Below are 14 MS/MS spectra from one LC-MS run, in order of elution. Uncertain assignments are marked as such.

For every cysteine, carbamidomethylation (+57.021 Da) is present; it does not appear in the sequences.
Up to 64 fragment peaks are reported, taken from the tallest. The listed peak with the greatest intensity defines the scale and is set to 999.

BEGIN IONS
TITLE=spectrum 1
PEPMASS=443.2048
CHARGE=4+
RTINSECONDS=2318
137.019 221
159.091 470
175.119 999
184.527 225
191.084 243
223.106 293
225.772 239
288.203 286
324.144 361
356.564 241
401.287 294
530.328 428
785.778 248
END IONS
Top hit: SCWHWQHSMEILR
Reliability: high, 90%
Elemental formula: C78H112N24O20S2; Calculated monoisotopic mass: 1768.7926 Da; Bond coverage: 4 of 12; Precursor neutral mass: 1768.790 Da; Stretches of unproven order: S1-M9
Ion assignments:
175.119,y1
159.091,Imm-W
530.328,y4
324.144,int WH
401.287,y3
288.203,y2

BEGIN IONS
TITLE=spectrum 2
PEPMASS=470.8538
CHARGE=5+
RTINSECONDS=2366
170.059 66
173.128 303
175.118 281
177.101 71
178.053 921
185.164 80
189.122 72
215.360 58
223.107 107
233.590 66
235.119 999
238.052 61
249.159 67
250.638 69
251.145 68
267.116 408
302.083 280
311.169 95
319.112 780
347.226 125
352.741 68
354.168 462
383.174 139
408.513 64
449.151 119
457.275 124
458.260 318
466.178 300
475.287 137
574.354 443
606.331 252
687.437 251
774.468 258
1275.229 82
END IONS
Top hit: HPHGVGPGHDKGTWLSLVQSLK
Reliability: high, 90%
Elemental formula: C106H164N32O29; Calculated monoisotopic mass: 2349.2342 Da; Bond coverage: 6 of 21; Precursor neutral mass: 2349.233 Da; Stretches of unproven order: H1-P2, H3-L15, S20-K22
Ion assignments:
235.119,b2
354.168,b3-H2O
574.354,y5
458.260,y4-NH3
774.468,y7
687.437,y6
475.287,y4
347.226,y3
457.275,y4-H2O
311.169,int GVGP

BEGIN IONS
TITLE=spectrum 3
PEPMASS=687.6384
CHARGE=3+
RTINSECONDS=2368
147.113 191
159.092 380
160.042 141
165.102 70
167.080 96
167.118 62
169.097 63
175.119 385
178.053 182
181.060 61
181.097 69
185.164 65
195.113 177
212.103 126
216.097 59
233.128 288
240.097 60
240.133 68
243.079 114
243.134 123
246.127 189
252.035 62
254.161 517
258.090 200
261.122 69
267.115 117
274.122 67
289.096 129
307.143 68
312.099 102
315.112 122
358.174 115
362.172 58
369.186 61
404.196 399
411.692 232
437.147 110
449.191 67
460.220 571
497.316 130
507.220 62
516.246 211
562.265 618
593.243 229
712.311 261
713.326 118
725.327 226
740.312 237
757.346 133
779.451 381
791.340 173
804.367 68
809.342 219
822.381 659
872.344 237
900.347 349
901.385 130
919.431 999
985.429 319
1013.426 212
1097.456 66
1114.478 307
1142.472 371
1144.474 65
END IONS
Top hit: [Gln->pyro-Glu]-QNTAPGSTCISATSFTFCK
Reliability: high, 90%
Elemental formula: C87H133N23O31S2; Calculated monoisotopic mass: 2059.8979 Da; Bond coverage: 5 of 18; Precursor neutral mass: 2059.893 Da; Stretches of unproven order: Q1-T8, S11-F17
Ion assignments:
900.347,b9
985.429,a10
740.312,b8
1013.426,b10
147.113,y1
307.143,y2

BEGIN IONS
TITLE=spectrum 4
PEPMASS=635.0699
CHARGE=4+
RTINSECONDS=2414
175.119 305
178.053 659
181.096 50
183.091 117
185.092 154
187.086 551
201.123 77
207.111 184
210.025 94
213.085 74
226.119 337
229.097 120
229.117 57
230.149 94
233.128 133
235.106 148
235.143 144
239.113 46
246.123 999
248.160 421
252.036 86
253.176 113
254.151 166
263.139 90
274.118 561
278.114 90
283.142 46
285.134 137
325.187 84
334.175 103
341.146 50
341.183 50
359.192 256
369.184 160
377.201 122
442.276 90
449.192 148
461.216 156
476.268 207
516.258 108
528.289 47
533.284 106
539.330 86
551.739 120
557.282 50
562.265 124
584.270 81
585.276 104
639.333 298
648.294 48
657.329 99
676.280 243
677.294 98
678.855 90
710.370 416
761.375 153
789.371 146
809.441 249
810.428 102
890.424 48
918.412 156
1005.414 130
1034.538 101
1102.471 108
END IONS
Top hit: SWASLFHTSKPSSSPQVAYVETK
Reliability: high, 90%
Elemental formula: C115H173N29O36; Calculated monoisotopic mass: 2536.2598 Da; Bond coverage: 7 of 22; Precursor neutral mass: 2536.250 Da; Stretches of unproven order: S1-W2, A3-Q16, T22-K23
Ion assignments:
246.123,a2
274.118,b2
248.160,y2
710.370,y6
639.333,y5
359.192,y3-H2O
809.441,y7
476.268,y4
377.201,y3
334.175,int VAY
230.149,y2-H2O
325.187,int PQV
584.270,int PSSSPQ

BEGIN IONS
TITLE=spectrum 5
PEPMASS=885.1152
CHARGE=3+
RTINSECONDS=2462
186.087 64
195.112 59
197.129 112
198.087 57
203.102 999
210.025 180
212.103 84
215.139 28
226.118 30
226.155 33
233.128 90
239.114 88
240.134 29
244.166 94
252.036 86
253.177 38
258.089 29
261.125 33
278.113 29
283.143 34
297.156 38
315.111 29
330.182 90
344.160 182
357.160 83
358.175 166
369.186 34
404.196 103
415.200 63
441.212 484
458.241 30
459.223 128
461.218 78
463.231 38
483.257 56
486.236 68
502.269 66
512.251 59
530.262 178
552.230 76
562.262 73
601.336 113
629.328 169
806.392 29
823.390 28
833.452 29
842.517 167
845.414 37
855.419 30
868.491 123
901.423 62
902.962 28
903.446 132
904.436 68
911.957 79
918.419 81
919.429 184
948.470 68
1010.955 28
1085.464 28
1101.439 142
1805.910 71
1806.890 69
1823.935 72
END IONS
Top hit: QTIHKLEDKMECPVIPPYTAVPS
Reliability: low, 60%
Precursor neutral mass: 2652.324 Da
Ion assignments:
203.102,y2
530.262,int PPYTA
629.328,int PPYTAV
358.175,int PPY
903.446,b15-NH3^2+
459.223,int PPYT
212.103,b2-H2O
357.160,int CPV
911.957,b15^2+
1805.910,b15-NH3
948.470,b8-NH3
483.257,b8^2+
463.231,b4-NH3
855.419,b14^2+
833.452,b7-NH3
902.962,b15-H2O^2+

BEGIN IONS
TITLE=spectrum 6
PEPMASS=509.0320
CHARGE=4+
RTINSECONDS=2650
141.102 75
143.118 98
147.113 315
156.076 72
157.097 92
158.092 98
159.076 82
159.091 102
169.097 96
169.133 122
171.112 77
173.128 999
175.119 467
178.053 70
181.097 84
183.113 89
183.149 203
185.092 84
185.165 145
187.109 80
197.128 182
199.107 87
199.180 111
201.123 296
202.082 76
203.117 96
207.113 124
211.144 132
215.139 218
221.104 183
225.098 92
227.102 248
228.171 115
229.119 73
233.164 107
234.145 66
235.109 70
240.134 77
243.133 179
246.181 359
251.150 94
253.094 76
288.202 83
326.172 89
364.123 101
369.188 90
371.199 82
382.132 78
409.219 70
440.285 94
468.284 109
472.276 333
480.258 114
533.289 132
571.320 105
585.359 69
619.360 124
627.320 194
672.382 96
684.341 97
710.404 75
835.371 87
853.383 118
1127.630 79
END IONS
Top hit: SLEDHPLFNPAVKIPEVK
Reliability: high, 90%
Elemental formula: C94H149N23O27; Calculated monoisotopic mass: 2032.0993 Da; Bond coverage: 5 of 17; Precursor neutral mass: 2032.099 Da; Stretches of unproven order: S1-L2, E3-K13, P15-E16
Ion assignments:
173.128,a2
246.181,y2
472.276,y4
147.113,y1
201.123,b2
228.171,y2-H2O
468.284,int KIPE
364.123,int EDH-H2O
326.172,int PEV
183.113,b2-H2O
382.132,int EDH
585.359,y5

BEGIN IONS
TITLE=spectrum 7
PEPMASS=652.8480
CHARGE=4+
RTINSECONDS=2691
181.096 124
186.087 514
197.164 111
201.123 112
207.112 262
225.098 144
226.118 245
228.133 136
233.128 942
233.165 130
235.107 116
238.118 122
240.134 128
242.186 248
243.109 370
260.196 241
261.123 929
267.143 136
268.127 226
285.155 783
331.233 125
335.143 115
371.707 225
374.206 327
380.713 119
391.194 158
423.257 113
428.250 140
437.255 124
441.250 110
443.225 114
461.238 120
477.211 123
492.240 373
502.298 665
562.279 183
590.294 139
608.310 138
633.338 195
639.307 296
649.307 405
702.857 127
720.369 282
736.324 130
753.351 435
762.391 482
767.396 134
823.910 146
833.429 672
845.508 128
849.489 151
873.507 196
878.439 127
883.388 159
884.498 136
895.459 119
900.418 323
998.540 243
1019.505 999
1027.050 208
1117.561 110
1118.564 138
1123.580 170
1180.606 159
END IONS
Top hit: LKPYISFLNQCRPLSASMGNAIK
Reliability: high, 90%
Elemental formula: C116H190N32O32S2; Calculated monoisotopic mass: 2607.3665 Da; Bond coverage: 10 of 22; Precursor neutral mass: 2607.363 Da; Stretches of unproven order: L1-K2, P3-Y4, I5-F7, N9-Q10, C11-L14, S15-A16, M18-N20, I22-K23
Ion assignments:
502.298,b4
720.369,y7
242.186,b2
260.196,y2
633.338,y6
849.489,b7
823.910,y15^2+
428.250,y4-NH3
702.857,y13^2+
878.439,y9
331.233,y3

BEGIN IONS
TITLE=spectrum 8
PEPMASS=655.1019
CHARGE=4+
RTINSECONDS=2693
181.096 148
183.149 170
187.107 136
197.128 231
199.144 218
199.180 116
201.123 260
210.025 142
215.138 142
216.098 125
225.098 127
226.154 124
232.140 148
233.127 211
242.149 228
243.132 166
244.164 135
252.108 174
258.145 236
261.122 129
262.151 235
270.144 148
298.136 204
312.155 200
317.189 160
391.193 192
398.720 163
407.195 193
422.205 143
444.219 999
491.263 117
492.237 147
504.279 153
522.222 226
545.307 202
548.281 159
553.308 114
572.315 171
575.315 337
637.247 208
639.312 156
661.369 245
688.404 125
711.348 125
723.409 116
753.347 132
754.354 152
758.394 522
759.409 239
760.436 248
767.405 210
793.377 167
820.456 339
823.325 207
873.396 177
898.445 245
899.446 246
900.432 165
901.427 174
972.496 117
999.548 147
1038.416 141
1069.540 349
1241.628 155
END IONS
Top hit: VVDSLQLTAVHNVATPVDWKPGDR
Reliability: high, 90%
Elemental formula: C116H185N33O36; Calculated monoisotopic mass: 2616.3660 Da; Bond coverage: 7 of 23; Precursor neutral mass: 2616.378 Da; Stretches of unproven order: D3-V13, A14-T15, V17-D18, P21-R24
Ion assignments:
444.219,y4
758.394,y6
1069.540,y9
199.144,b2
572.315,y5
1241.628,y11
972.496,y8

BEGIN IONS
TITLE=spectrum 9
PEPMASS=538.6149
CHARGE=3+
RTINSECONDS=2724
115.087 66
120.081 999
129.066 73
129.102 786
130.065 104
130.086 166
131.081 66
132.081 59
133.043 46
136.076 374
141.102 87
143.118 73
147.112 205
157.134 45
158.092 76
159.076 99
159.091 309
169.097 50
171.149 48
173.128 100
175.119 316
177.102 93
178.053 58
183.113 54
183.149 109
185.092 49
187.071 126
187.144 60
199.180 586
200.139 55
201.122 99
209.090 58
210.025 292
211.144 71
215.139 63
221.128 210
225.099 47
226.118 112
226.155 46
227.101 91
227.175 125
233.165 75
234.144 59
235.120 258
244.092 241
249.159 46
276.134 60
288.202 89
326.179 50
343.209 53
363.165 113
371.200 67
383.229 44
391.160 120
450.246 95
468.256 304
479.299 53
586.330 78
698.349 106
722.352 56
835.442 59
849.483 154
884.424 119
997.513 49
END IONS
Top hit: LIDAGFIWTEPHSK
Reliability: very high, 99%
Elemental formula: C76H112N18O21; Calculated monoisotopic mass: 1612.8249 Da; Bond coverage: 8 of 13; Precursor neutral mass: 1612.823 Da; Stretches of unproven order: D3-F6, T9-E10
Ion assignments:
120.081,Imm-F
129.102,y1-H2O
199.180,a2
159.091,Imm-W
468.256,y4
244.092,int DAG
147.112,y1
130.086,y1-NH3
227.175,b2
391.160,int DAGF
884.424,y7
226.118,y4-NH3^2+
698.349,y6
450.246,y4-H2O
177.102,y3-H2O^2+
371.200,y3
276.134,int AGF
234.144,y2
997.513,y8

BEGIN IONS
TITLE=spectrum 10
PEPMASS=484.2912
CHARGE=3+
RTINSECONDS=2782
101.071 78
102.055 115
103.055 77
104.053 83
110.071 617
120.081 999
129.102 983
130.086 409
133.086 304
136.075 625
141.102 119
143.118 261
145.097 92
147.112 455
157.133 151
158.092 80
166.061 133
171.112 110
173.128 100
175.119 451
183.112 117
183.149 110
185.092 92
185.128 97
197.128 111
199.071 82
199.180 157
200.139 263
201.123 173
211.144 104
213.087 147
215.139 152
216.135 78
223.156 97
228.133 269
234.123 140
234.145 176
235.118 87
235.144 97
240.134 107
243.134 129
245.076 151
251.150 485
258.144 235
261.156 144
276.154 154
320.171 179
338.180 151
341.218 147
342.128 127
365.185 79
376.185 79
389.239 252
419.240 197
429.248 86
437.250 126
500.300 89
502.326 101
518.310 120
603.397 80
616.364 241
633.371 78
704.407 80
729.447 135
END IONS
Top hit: LHSVITALNILEK
Reliability: very high, 99%
Elemental formula: C66H115N17O19; Calculated monoisotopic mass: 1449.8555 Da; Bond coverage: 9 of 12; Precursor neutral mass: 1449.852 Da; Stretches of unproven order: L1-H2, I5-A7
Ion assignments:
129.102,y1-H2O
110.071,Imm-H
251.150,b2
147.112,y1
130.086,y1-NH3
389.239,y3
616.364,y5
258.144,y2-H2O
419.240,b4-H2O
320.171,b3-H2O
276.154,y2
338.180,b3
341.218,int LNI
729.447,y6
437.250,b4
102.055,Imm-E
502.326,y4
223.156,a2
704.407,b7-H2O
633.371,b6-H2O

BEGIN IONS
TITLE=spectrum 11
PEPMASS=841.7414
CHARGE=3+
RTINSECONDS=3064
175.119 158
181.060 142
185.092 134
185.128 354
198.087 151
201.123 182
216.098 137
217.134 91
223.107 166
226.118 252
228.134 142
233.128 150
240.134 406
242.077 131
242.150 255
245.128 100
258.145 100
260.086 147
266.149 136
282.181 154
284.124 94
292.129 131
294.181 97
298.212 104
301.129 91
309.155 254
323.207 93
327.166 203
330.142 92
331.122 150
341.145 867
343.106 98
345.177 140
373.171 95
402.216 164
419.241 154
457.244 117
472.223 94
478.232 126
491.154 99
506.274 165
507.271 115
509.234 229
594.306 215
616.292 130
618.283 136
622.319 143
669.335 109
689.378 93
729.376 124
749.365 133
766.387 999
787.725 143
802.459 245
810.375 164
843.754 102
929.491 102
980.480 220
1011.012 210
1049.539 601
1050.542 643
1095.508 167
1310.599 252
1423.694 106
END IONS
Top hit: ALLQACSQDLLSQDGLSEHYFK
Reliability: high, 90%
Elemental formula: C110H171N29O37S; Calculated monoisotopic mass: 2522.2111 Da; Bond coverage: 10 of 21; Precursor neutral mass: 2522.202 Da; Stretches of unproven order: A1-L2, Q4-L10, S12-Q13, G15-L16, S17-E18, F21-K22
Ion assignments:
185.128,b2
1310.599,y11
980.480,y8
594.306,y4
1095.508,y9
810.375,y6
457.244,y3
1423.694,y12
298.212,b3
294.181,y2

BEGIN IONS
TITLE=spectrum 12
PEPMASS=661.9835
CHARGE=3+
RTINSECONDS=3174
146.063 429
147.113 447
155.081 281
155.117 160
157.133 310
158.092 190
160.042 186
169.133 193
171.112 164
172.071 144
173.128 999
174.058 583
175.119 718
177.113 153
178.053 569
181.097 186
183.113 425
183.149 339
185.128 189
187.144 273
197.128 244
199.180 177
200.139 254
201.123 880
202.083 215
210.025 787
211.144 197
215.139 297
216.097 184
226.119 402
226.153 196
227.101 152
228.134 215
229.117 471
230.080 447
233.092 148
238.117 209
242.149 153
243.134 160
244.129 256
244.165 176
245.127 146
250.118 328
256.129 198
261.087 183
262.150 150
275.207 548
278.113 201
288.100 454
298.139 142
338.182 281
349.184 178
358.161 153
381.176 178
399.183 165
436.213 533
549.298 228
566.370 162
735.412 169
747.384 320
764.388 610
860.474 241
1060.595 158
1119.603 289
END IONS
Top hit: [Acetyl]-MNYM[Oxidation]PGTASLIEDIDKK
Reliability: high, 85%
Elemental formula: C85H138N20O30S2; Calculated monoisotopic mass: 1982.9329 Da; Bond coverage: 7 of 16; Precursor neutral mass: 1982.929 Da; Stretches of unproven order: Y3-A8, S9-L10, E12-D15
Ion assignments:
174.058,b1
275.207,y2
288.100,b2
147.113,y1
146.063,a1
747.384,y6
860.474,y7
1060.595,y9

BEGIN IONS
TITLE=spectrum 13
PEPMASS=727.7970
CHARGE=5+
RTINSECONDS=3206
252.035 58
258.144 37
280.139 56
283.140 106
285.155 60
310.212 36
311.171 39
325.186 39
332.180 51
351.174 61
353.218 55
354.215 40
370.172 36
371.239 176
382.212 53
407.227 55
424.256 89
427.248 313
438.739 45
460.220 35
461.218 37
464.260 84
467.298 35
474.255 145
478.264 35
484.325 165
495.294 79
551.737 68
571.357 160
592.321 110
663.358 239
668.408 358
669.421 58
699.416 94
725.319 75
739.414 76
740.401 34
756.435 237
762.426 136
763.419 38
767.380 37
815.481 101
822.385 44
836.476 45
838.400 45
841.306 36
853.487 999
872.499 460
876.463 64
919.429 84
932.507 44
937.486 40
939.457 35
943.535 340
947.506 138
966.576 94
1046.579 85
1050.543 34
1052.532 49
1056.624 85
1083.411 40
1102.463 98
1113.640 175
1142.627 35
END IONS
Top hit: AHAALQAVNAVQSSGLTLASVHGSEGLVLPGQSPVLR
Reliability: high, 90%
Elemental formula: C158H264N48O50; Calculated monoisotopic mass: 3633.9591 Da; Bond coverage: 15 of 36; Precursor neutral mass: 3633.949 Da; Stretches of unproven order: A1-A3, Q12-V28, P34-R37
Ion assignments:
853.487,y8
427.248,y8^2+
663.358,b7
756.435,y7
484.325,y4
571.357,y5
474.255,b10^2+
947.506,b10
762.426,b8
592.321,b6
283.140,int PGQ
699.416,y6
966.576,y9
1046.579,b11
464.260,b5
739.414,y7-NH3
876.463,b9
351.174,b4
285.155,int AVN
280.139,b3
332.180,b7^2+
438.739,b9^2+
937.486,b20-NH3^2+
258.144,int SGL
310.212,int VLP
370.172,int PGQS
467.298,y4-NH3

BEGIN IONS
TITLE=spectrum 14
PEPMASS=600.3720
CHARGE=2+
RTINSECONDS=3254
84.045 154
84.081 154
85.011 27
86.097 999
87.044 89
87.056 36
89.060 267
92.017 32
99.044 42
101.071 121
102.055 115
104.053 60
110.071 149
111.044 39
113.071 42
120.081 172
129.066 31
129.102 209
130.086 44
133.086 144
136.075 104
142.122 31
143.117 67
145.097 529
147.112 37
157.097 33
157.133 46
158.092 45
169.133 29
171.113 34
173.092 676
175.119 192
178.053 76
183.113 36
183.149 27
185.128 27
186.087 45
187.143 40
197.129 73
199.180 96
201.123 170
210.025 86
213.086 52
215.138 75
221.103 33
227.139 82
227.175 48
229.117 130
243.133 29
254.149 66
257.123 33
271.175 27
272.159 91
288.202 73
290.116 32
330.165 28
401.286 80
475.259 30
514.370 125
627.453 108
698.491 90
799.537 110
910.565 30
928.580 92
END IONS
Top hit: TAVETAILLLR
Reliability: very high, 99%
Elemental formula: C54H98N14O16; Calculated monoisotopic mass: 1198.7285 Da; Bond coverage: 9 of 10; Precursor neutral mass: 1198.729 Da; Stretches of unproven order: T1-A2
Ion assignments:
86.097,Imm-L/I
173.092,b2
145.097,a2
175.119,y1
201.123,int VE-CO
84.045,Imm-E-H2O
229.117,int VE
514.370,y4
102.055,Imm-E
799.537,y7
627.453,y5
199.180,int IL-CO
928.580,y8
272.159,b3
698.491,y6
401.286,y3
288.202,y2
143.117,int AV-CO
254.149,b3-H2O
227.175,int IL
157.133,int AI-CO
158.092,y1-NH3
171.113,int AV
910.565,y8-H2O
330.165,int VET
271.175,y2-NH3
185.128,int AI

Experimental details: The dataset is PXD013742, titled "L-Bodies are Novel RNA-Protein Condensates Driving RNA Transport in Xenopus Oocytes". Sample source (organism): Xenopus laevis. The sample: material: oocyte lysate, cross-linked, size-exclusion void-volume fractions; time: stage II oocyte. Digestion: trypsin. What were the spectra measured on? Q Exactive.